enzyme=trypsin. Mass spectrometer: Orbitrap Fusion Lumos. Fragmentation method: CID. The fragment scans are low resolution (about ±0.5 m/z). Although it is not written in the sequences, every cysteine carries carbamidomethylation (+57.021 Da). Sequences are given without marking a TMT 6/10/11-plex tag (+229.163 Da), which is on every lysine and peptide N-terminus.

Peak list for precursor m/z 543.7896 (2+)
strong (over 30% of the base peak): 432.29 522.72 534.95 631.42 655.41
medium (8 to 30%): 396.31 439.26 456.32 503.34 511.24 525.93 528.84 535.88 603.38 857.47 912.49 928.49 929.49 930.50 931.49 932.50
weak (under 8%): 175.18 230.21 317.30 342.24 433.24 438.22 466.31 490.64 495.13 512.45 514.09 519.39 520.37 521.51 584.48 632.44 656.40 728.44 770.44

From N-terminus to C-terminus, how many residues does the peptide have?
Number of residues: 8.

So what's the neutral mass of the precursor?
In daltons, 1085.565, from (m/z − 1.00728) × 2.

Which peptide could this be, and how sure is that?
  SDAQPPSR 0.99

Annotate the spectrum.
175.18 [y1], 317.30 [b1], 342.24 [y3-NH3], 432.29 [b2], 433.24 [b2 iso1], 438.22 [y4-H2O], 439.26 [y4-NH3], 456.32 [y4], 503.34 [b3], 534.95 [p-H2O^2+], 584.48 [y5], 603.38 [a4], 631.42 [b4], 632.44 [b4 iso1], 655.41 [y6], 656.40 [y6 iso1], 728.44 [b5], 770.44 [y7], 912.49 [b7]

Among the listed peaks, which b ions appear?
b1, b2, b3, b4, b5 and b7.

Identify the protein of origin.
Ubinuclein-2 (UBN2, Q6ZU65), residues 61 to 68.

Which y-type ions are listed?
y1, y4, y5, y6 and y7.

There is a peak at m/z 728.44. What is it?
m/z 728.44 is b5: the first 5 residues (SDAQP), charge 1+.